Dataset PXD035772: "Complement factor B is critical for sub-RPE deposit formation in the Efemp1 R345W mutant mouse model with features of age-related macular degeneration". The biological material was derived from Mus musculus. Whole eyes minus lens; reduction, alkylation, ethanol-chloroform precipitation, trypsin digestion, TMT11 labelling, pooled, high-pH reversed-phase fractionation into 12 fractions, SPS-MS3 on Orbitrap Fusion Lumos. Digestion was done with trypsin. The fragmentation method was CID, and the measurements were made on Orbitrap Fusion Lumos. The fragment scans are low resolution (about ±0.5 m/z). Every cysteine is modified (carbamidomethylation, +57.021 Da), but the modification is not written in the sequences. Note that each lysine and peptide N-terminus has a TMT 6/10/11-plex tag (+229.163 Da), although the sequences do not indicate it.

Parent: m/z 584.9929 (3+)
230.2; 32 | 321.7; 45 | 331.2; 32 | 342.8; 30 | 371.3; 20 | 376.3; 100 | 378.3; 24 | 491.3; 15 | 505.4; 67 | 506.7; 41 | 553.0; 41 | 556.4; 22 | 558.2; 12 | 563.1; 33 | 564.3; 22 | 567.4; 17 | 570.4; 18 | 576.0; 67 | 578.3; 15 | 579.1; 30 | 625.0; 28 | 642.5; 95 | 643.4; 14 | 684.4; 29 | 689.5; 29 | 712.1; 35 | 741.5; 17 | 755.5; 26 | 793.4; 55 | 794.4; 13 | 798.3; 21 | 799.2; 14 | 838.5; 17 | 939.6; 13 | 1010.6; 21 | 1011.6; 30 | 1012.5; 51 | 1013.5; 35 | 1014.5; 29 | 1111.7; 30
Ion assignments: 376.3: y1+ | 505.4: y2+ | 1111.7: y7+ | 556.4: y7++ | 642.5: b4+ | 755.5: b5+ | 378.3: b5++ | 625.0: b9++ | 689.5: b10++ | 1012.5: b7-H2O+ | 579.1: prec-H2O+++ | 643.4: b4+ 13C | 1013.5: b7-H2O+ 13C
Sequence: LEGLLQM(ox)AM(ox)EK (probable)
Elemental formula: C70[13C]8H135N15[15N]2O23S2
Theoretical neutral mass: 1751.9567 Da
Cleavages seen: 4 of 10
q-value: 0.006
Protein's organism: Mus musculus
Neutral mass: 1751.957 Da
Order taken from the database: L1-L4, Q6-M9